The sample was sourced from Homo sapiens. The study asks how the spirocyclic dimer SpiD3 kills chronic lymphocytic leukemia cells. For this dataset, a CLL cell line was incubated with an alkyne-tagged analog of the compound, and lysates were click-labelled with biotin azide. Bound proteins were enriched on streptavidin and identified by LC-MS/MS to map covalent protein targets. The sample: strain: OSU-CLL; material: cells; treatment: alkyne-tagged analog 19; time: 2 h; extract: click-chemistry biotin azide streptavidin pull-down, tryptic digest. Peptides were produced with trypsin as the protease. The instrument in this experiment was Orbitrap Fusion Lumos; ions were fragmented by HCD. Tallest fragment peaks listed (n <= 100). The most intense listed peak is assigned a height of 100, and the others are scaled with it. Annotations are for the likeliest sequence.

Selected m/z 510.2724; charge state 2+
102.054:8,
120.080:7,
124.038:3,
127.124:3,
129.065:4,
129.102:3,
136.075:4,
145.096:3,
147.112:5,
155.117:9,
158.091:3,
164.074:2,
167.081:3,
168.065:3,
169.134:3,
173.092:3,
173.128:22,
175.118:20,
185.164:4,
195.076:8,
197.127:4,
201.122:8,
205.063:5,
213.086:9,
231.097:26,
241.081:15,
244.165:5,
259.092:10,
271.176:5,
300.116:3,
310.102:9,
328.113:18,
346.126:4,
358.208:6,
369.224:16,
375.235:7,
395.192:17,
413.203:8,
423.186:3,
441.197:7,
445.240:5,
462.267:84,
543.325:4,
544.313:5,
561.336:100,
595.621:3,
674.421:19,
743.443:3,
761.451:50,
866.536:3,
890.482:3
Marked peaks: 102.054: a1, 158.091: y1-NH3, 173.128: internal-SI-CO, 175.118: y1, 201.122: internal-SI, 231.097: a2, 241.081: b2-H2O, 259.092: b2, 271.176: y2-NH3, 328.113: b3-H2O, 346.126: b3, 358.208: y3-NH3, 375.235: y3, 441.197: b4-H2O, 445.240: y4-NH3, 462.267: y4, 543.325: y5-H2O, 544.313: y5-NH3, 561.336: y5, 674.421: y6, 743.443: y7-H2O, 761.451: y7
Match: EESIVSSLR
Estimated probability: 0.99
Precursor mass error: +0.7 ppm
Matched intensity: 74%
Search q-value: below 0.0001
Neutral mass: 1018.530 Da